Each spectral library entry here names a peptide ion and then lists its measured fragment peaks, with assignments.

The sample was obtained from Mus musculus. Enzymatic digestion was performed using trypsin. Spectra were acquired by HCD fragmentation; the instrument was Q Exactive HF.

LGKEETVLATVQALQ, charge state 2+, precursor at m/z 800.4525
• 120.081 Th, 162
• 129.103 Th, 675
• 130.050 Th, 611 = y1-NH3
• 130.086 Th, 96
• 136.076 Th, 533
• 141.066 Th, 92
• 143.118 Th, 77 = a2
• 147.077 Th, 1000 = y1
• 147.113 Th, 124
• 155.082 Th, 51
• 157.097 Th, 68
• 157.134 Th, 95
• 159.077 Th, 112
• 169.133 Th, 43
• 171.113 Th, 68 = b2
• 172.109 Th, 46
• 173.129 Th, 150
• 175.119 Th, 120
• 183.150 Th, 66
• 185.129 Th, 69
• 185.165 Th, 91
• 186.088 Th, 41
• 186.124 Th, 116
• 187.072 Th, 145
• 187.108 Th, 38
• 187.144 Th, 273
• 197.129 Th, 82
• 199.108 Th, 42
• 199.181 Th, 83
• 200.103 Th, 124
• 201.124 Th, 164
• 202.087 Th, 45
• 205.100 Th, 62
• 213.088 Th, 57
• 213.160 Th, 69
• 215.139 Th, 158
• 221.129 Th, 105
• 226.120 Th, 59
• 226.155 Th, 125
• 228.135 Th, 146
• 233.095 Th, 40
• 240.135 Th, 44
• 242.187 Th, 42
• 243.134 Th, 140 = y2-NH3
• 244.166 Th, 326
• 249.123 Th, 85
• 254.150 Th, 70
• 260.161 Th, 462 = y2
• 265.118 Th, 215
• 268.166 Th, 95
• 284.197 Th, 51 = int VLA
• 286.141 Th, 40
• 293.113 Th, 263
• 298.176 Th, 70
• 299.172 Th, 127 = int VQA
• 299.208 Th, 47 = b3
• 313.187 Th, 153 = y3-H2O
• 320.161 Th, 52
• 329.182 Th, 108 = int TVQ
• 331.199 Th, 80 = y3
• 355.162 Th, 75
• 367.235 Th, 53
• 382.209 Th, 44
• 385.246 Th, 44 = int TVLA
• 400.220 Th, 136 = int ATVQ
• 406.199 Th, 109
• 428.253 Th, 90 = b4
• 441.248 Th, 64 = y4-H2O
• 453.246 Th, 46
• 459.261 Th, 77 = y4
• 471.263 Th, 67 = b9^2
• 481.260 Th, 51
• 495.294 Th, 65
• 509.253 Th, 40
• 512.788 Th, 161 = b10-H2O^2
• 513.296 Th, 128
• 523.264 Th, 64
• 548.320 Th, 38
• 557.289 Th, 76 = b5
• 562.322 Th, 39 = b11-H2O^2
• 566.331 Th, 72
• 584.340 Th, 58
• 640.331 Th, 40 = b6-H2O
• 658.344 Th, 67 = b6
• 670.875 Th, 64 = b13^2
• 729.402 Th, 41
• 739.400 Th, 108 = b7-H2O
• 757.409 Th, 204 = b7
• 758.423 Th, 54
• 811.439 Th, 39
• 828.447 Th, 37
• 852.482 Th, 45 = b8-H2O
• 870.493 Th, 105 = b8
• 923.514 Th, 37 = b9-H2O
• 941.533 Th, 114 = b9
• 976.498 Th, 37
• 1024.585 Th, 83
• 1025.569 Th, 68
• 1042.578 Th, 86 = b10
• 1123.636 Th, 46 = b11-H2O
How sure: 0.99

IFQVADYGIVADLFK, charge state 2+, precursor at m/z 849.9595
• 120.073 Th, 52
• 120.081 Th, 1000 = imm F
• 129.102 Th, 181 = y1-H2O
• 130.087 Th, 90 = y1-NH3
• 136.076 Th, 223 = imm Y
• 143.118 Th, 58 = int VA-CO
• 147.113 Th, 150 = y1
• 165.101 Th, 89
• 171.113 Th, 89 = int VA
• 173.128 Th, 102
• 175.119 Th, 76
• 182.129 Th, 74
• 183.114 Th, 207
• 183.149 Th, 69
• 200.140 Th, 604 = int QV-CO
• 201.124 Th, 89
• 211.107 Th, 61
• 211.143 Th, 62
• 224.103 Th, 85
• 227.102 Th, 55
• 228.134 Th, 331 = int QV
• 233.165 Th, 819 = a2
• 242.113 Th, 138
• 254.151 Th, 56
• 259.108 Th, 55
• 261.160 Th, 428 = b2
• 276.134 Th, 559 = int FQ
• 276.164 Th, 61
• 282.147 Th, 64
• 286.139 Th, 135 = int VAD
• 294.182 Th, 262 = y2
• 299.175 Th, 58
• 300.156 Th, 101 = int ADL
• 304.131 Th, 77
• 334.176 Th, 80 = int YGI
• 336.119 Th, 98 = int DYG
• 341.218 Th, 65 = int GIVA
• 367.233 Th, 63
• 375.202 Th, 145 = int FQV
• 389.219 Th, 643 = b3
• 393.224 Th, 94
• 396.186 Th, 91
• 397.173 Th, 121
• 407.157 Th, 107 = int ADYG
• 407.266 Th, 219 = y3
• 446.242 Th, 70 = int FQVA
• 449.202 Th, 106 = int VADY
• 456.246 Th, 72
• 474.254 Th, 68
• 488.286 Th, 81 = b4
• 492.243 Th, 64
• 520.238 Th, 143
• 522.291 Th, 205 = y4
• 593.329 Th, 353 = y5
• 619.308 Th, 128
• 692.402 Th, 291 = y6
• 711.378 Th, 81
• 718.385 Th, 221
• 749.364 Th, 69
• 862.502 Th, 305 = y8
• 881.455 Th, 362
• 980.525 Th, 205
• 1025.565 Th, 265 = y9
• 1127.588 Th, 168
• 1140.593 Th, 188 = y10
• 1211.628 Th, 370 = y11
• 1230.597 Th, 170
• 1310.703 Th, 172 = y12
How sure: 0.99

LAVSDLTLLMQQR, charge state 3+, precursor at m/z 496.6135
• 120.081 Th, 491
• 124.081 Th, 61
• 127.087 Th, 74
• 129.103 Th, 146
• 130.050 Th, 106
• 130.065 Th, 94
• 130.086 Th, 80
• 133.086 Th, 339
• 136.076 Th, 159
• 141.102 Th, 56
• 143.118 Th, 301
• 146.063 Th, 152
• 147.076 Th, 110
• 147.113 Th, 66
• 148.060 Th, 97
• 155.082 Th, 144
• 157.134 Th, 469 = a2
• 158.093 Th, 95 = y1-NH3
• 159.092 Th, 157
• 166.086 Th, 72
• 169.098 Th, 69
• 169.134 Th, 150
• 171.113 Th, 109
• 174.058 Th, 183
• 175.119 Th, 614 = y1
• 176.054 Th, 98
• 177.112 Th, 121
• 183.112 Th, 63
• 183.149 Th, 89
• 185.129 Th, 352 = b2
• 185.165 Th, 97
• 187.089 Th, 121
• 187.107 Th, 68
• 187.144 Th, 131
• 197.128 Th, 107
• 199.180 Th, 173
• 201.124 Th, 233
• 211.144 Th, 97
• 212.103 Th, 108
• 215.140 Th, 116
• 216.098 Th, 67
• 217.136 Th, 109
• 221.128 Th, 157
• 227.175 Th, 98
• 229.155 Th, 150
• 233.165 Th, 63
• 240.098 Th, 62
• 241.081 Th, 77
• 247.111 Th, 94
• 249.123 Th, 86
• 259.092 Th, 182
• 261.091 Th, 72
• 268.166 Th, 64
• 284.124 Th, 70 = int VSD-H2O
• 284.196 Th, 57 = b3
• 286.151 Th, 116 = y2-NH3
• 302.135 Th, 90 = int VSD
• 303.101 Th, 110
• 303.177 Th, 135 = y2
• 310.213 Th, 74
• 312.180 Th, 150
• 316.150 Th, 72 = int SDL
• 325.186 Th, 67
• 328.198 Th, 63
• 345.225 Th, 454
• 354.167 Th, 59
• 355.166 Th, 61
• 369.175 Th, 66
• 387.188 Th, 65
• 388.232 Th, 101
• 396.199 Th, 84
• 399.186 Th, 115
• 403.722 Th, 203
• 414.209 Th, 91 = y3-NH3
• 431.236 Th, 434 = y3
• 432.142 Th, 75
• 434.143 Th, 100
• 444.292 Th, 270
• 477.823 Th, 61
• 482.260 Th, 73
• 505.241 Th, 69
• 545.251 Th, 89 = y4-NH3
• 557.376 Th, 212
• 562.276 Th, 1000 = y4
• 583.310 Th, 104
• 653.299 Th, 78
• 658.339 Th, 66 = y5-NH3
• 675.361 Th, 683 = y5
• 682.379 Th, 109 = b7-H2O
• 686.418 Th, 103
• 687.423 Th, 145
• 693.357 Th, 70
• 706.431 Th, 78
• 709.383 Th, 106
• 788.445 Th, 204 = y6
• 806.438 Th, 377
• 815.459 Th, 95
• 816.467 Th, 96
• 817.468 Th, 223
• 889.496 Th, 95 = y7
How sure: 0.99

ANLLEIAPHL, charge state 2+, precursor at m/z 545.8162
• 120.081 Th, 900
• 129.103 Th, 267
• 130.050 Th, 53
• 130.065 Th, 129
• 130.086 Th, 63
• 132.081 Th, 41
• 133.086 Th, 196
• 134.045 Th, 71
• 136.076 Th, 253
• 141.066 Th, 172
• 141.102 Th, 39
• 143.118 Th, 81
• 147.113 Th, 60
• 148.060 Th, 64
• 152.034 Th, 50
• 155.082 Th, 41
• 156.077 Th, 53
• 157.133 Th, 73
• 158.093 Th, 99 = a2
• 159.077 Th, 37
• 159.092 Th, 213
• 159.113 Th, 47
• 166.061 Th, 70
• 166.086 Th, 105
• 169.061 Th, 277 = b2-NH3
• 169.134 Th, 62
• 170.061 Th, 44
• 171.077 Th, 176
• 171.113 Th, 63
• 171.149 Th, 66
• 173.129 Th, 123
• 175.119 Th, 154
• 182.082 Th, 39
• 183.113 Th, 66
• 183.150 Th, 90
• 185.092 Th, 55
• 185.128 Th, 65
• 185.165 Th, 137
• 186.088 Th, 1000 = b2
• 187.108 Th, 45
• 187.144 Th, 130
• 189.087 Th, 58
• 191.118 Th, 165
• 197.129 Th, 78
• 199.072 Th, 70
• 199.181 Th, 189
• 200.140 Th, 114
• 201.124 Th, 138
• 207.126 Th, 76
• 211.144 Th, 65
• 212.103 Th, 40
• 213.087 Th, 126
• 213.160 Th, 67
• 215.139 Th, 113
• 217.082 Th, 59
• 217.135 Th, 38
• 219.080 Th, 254
• 219.113 Th, 37
• 227.175 Th, 91
• 228.135 Th, 69
• 229.119 Th, 50
• 229.155 Th, 226
• 231.097 Th, 35
• 233.166 Th, 41
• 235.120 Th, 542
• 242.150 Th, 48
• 243.135 Th, 116
• 245.077 Th, 57
• 247.075 Th, 140
• 251.150 Th, 82 = y2-H2O
• 253.129 Th, 44
• 254.150 Th, 246
• 263.139 Th, 149
• 269.161 Th, 501 = y2
• 271.176 Th, 60 = a3
• 272.175 Th, 50
• 273.134 Th, 48
• 279.146 Th, 60
• 282.110 Th, 36
• 284.104 Th, 42
• 299.172 Th, 346 = b3
• 300.120 Th, 47
• 306.156 Th, 63 = int APH
• 341.220 Th, 38 = int NLL
• 348.202 Th, 123 = y3-H2O
• 356.218 Th, 44 = int LLE
• 366.214 Th, 998 = y3
• 367.235 Th, 185
• 378.134 Th, 38
• 399.133 Th, 54
• 419.238 Th, 41 = y4-H2O
• 437.251 Th, 170 = y4
• 550.336 Th, 101 = y5
• 562.216 Th, 44
• 635.354 Th, 51
• 661.371 Th, 124 = y6-H2O
• 679.378 Th, 183 = y6
• 772.350 Th, 53
• 792.460 Th, 130 = y7
• 873.392 Th, 103
How sure: 0.99

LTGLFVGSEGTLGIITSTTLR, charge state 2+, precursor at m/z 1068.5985
• 120.081 Th, 402 = imm F
• 129.102 Th, 174
• 133.061 Th, 110
• 136.076 Th, 120
• 138.056 Th, 72
• 143.118 Th, 65
• 147.076 Th, 49
• 147.114 Th, 48
• 155.081 Th, 51
• 175.119 Th, 306 = y1
• 183.150 Th, 62
• 185.165 Th, 122
• 187.144 Th, 87 = a2
• 197.129 Th, 139 = b2-H2O
• 199.181 Th, 54
• 200.103 Th, 83
• 201.123 Th, 66
• 204.088 Th, 50
• 211.145 Th, 92
• 213.087 Th, 57
• 213.160 Th, 126
• 215.139 Th, 226 = b2
• 219.150 Th, 110 = int FV-CO
• 227.102 Th, 53
• 227.140 Th, 59
• 233.127 Th, 58
• 233.165 Th, 127 = int LF-CO
• 243.133 Th, 80
• 244.093 Th, 273
• 247.145 Th, 85 = int FV
• 254.150 Th, 505 = b3-H2O
• 261.160 Th, 179 = int LF
• 272.160 Th, 481 = b3
• 288.204 Th, 75 = y2
• 315.130 Th, 112
• 315.207 Th, 126
• 316.151 Th, 57
• 318.181 Th, 227 = int GLF
• 329.148 Th, 69
• 329.222 Th, 68
• 339.240 Th, 60
• 340.223 Th, 74
• 357.250 Th, 322 = a4
• 358.249 Th, 53
• 360.229 Th, 248 = int LFV
• 374.205 Th, 75
• 374.247 Th, 67
• 385.245 Th, 137 = b4
• 389.250 Th, 122 = y3
• 391.235 Th, 81
• 401.218 Th, 134
• 419.228 Th, 315 = int TGLF
• 439.293 Th, 58
• 473.276 Th, 59 = y4-NH3
• 487.292 Th, 129
• 490.303 Th, 224 = y4
• 500.292 Th, 103
• 504.320 Th, 144 = a5
• 514.301 Th, 66 = b5-H2O
• 518.299 Th, 166
• 527.248 Th, 95
• 532.315 Th, 114 = b5
• 577.336 Th, 169 = y5
• 586.362 Th, 58
• 603.386 Th, 74 = a6
• 613.372 Th, 74 = b6-H2O
• 631.382 Th, 79 = b6
• 678.379 Th, 330 = y6
• 679.372 Th, 71
• 791.462 Th, 371 = y7
• 904.535 Th, 121 = y8
• 961.571 Th, 552 = y9
• 1074.655 Th, 179 = y10
• 1175.703 Th, 77 = y11
• 1176.690 Th, 70
• 1191.609 Th, 73
• 1232.723 Th, 398 = y12
• 1291.637 Th, 86
• 1361.758 Th, 203 = y13
• 1448.792 Th, 186 = y14
• 1487.808 Th, 81 = y15-H2O
• 1488.818 Th, 83 = y15-H2O M+1
• 1505.816 Th, 1000 = y15
• 1566.686 Th, 97
• 1604.890 Th, 384 = y16
• 1751.949 Th, 146 = y17
How sure: 0.99